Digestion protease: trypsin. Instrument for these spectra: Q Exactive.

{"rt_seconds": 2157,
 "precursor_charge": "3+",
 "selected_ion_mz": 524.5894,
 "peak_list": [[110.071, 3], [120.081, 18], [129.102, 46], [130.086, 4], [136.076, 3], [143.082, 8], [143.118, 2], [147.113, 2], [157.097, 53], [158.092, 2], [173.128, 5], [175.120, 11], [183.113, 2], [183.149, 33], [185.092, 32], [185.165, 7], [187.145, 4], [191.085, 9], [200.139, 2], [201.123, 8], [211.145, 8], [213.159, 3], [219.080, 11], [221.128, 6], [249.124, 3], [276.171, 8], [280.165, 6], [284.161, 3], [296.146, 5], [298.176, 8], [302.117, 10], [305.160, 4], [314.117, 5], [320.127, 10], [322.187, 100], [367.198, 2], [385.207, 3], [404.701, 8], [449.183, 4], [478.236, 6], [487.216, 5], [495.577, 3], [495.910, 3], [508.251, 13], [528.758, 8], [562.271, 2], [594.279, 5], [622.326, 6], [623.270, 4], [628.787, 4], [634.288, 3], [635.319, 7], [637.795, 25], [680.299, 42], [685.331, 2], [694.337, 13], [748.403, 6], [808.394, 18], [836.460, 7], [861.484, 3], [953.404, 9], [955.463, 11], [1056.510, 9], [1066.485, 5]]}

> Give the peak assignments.
y1 +R 175.120; y2 +F 322.187; y4 +AD 508.251; y6 +GD 680.299; y7 +K 808.394; y7++ 404.701; y8 +F 955.463; y8++ 478.236; y9 +T 1056.510; y9++ 528.758; y10++ +M 594.279; y11++ +S 637.795; y12++ +I 694.337; y13+++ +P 495.577; b2 +SP 185.092; b3 +I 298.176; b4 +S 385.207; y1-NH3 158.092; y2-NH3 305.160; y11-H2O++ 628.787; y12-H2O++ 685.331; b3-H2O 280.165; b4-H2O 367.198; a2 157.097; IS-CO internal 173.128; IS-H2O internal 183.113; PI-CO internal 183.149; SM-CO internal 191.085; IS internal 201.123; PI internal 211.145; SM internal 219.080; TF-CO internal 221.128; TF internal 249.124; FK internal 276.171; SMT-H2O internal 302.117; SMT internal 320.127; immonium F 120.081; y13+++ isotope 495.910

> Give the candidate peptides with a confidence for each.
SPISMTFKGDADFR
Confidence: very strong, 99%
Lower-ranked matches: none